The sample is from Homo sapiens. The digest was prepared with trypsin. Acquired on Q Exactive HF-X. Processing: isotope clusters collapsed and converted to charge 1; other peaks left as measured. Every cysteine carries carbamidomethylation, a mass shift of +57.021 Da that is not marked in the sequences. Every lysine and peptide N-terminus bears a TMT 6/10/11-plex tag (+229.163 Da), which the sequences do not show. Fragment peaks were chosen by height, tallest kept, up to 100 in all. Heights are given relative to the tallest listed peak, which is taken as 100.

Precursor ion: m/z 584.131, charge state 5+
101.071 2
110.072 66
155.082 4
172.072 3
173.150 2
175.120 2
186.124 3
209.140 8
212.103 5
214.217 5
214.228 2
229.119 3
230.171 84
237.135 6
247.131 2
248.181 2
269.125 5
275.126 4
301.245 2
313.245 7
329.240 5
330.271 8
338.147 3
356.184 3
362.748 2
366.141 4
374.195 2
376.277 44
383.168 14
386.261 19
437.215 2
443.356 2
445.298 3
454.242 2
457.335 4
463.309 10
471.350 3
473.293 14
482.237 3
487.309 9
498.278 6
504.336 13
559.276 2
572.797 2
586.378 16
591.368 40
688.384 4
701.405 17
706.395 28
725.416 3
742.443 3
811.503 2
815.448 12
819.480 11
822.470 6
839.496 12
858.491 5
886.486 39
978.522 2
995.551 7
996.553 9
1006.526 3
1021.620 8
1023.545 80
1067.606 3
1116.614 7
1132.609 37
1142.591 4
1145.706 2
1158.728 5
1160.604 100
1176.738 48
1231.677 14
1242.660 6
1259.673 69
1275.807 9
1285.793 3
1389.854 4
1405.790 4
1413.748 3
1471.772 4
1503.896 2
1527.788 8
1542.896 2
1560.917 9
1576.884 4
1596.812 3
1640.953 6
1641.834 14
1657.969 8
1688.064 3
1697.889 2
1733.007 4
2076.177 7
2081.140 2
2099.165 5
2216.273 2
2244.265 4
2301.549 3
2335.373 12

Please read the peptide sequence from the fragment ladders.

Converting the precursor at m/z 584.131 (5+) to neutral mass gives 2915.619 Da.

Take water plus a proton (19.018) as the start and read the y series from the C-terminus:
y1 376.277: +357.259 = K(+229.16)
y2 504.336: +128.059 = Q
y3 591.368: +87.032 = S
y4 706.395: +115.027 = D
y5 819.480: +113.085 = L/I
y6 1176.738: +357.258 = K(+229.16)
y7 1275.807: +99.069 = V
y8 1389.854: +114.047 = N
y? 1503.896: +114.042 = a mass that would fit N, or G + G
y? 1560.917: +57.021 = G
y? 1657.969: +97.052 = P
From the final y ion to the whole peptide (MH+): 1258.66 = an unassigned stretch

From a start of one proton (1.007), the b ions read from the N-terminal end:
b1 329.240: +328.233 = V with the terminal +229.16
b2 386.261: +57.021 = G
b3 473.293: +87.032 = S
b4 586.378: +113.085 = L/I
b5 701.405: +115.027 = D
b6 815.448: +114.043 = N
b7 886.486: +71.038 = A
b8 1023.545: +137.059 = H
b9 1160.604: +137.059 = H
b10 1259.673: +99.069 = V
b12 1413.748: +154.075 = perhaps G + P (order unknown)
b? 1527.788: +114.040 = a mass that would fit N, or G + G
b? 1641.834: +114.046 = N

Sequence with mass gaps: VGSLDNAHHVPG[gap 114.040]NVKLDSQK. I and L are not distinguished.

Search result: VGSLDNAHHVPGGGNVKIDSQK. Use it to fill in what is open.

114.040: GG, 114.043 by calculation
Its calculated mass is 2915.619 Da, and the precursor gives 2915.619.

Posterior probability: 0.99
Peak annotations: 1160.604 = b9, 230.171 = whole tag, 1023.545 = b8, 1259.673 = b10, 110.072 = imm H, 1176.738 = y6, 376.277 = y1, 591.368 = y3, 886.486 = b7, 1132.609 = a9, 706.395 = y4, 386.261 = b2, 701.405 = b5, 586.378 = b4, 1641.834 = b15, 473.293 = b3, 383.168 = internal PGGGN, 1231.677 = a10, 504.336 = y2, 815.448 = b6, 819.480 = y5, 1275.807 = y7, 487.309 = y2-NH3, 996.553 = a8 13C, 1560.917 = y11, 209.140 = internal HV-CO, 1527.788 = b14, 1657.969 = y12, 995.551 = a8, 237.135 = internal HV, 1640.953 = y12-NH3, 858.491 = a7, 329.240 = b1, 1158.728 = y6-H2O, 212.103 = internal PGG, 269.125 = internal PGGG, 457.335 = internal VK, 275.126 = internal HH, 1389.854 = y8, 688.384 = y4-H2O, 155.082 = internal PG, 1142.591 = b9-H2O, 1006.526 = b8-NH3, 1413.748 = b12, 482.237 = internal PGGGNV, 229.119 = internal LD, 172.072 = internal GN, 471.350 = internal KI, 445.298 = a3, 1542.896 = y11-H2O, 374.195 = internal HHV, 1503.896 = y10, 443.356 = internal KI-CO, 101.071 = imm Q, 247.131 = internal HH-CO, 301.245 = a1, 2081.140 = b17-NH3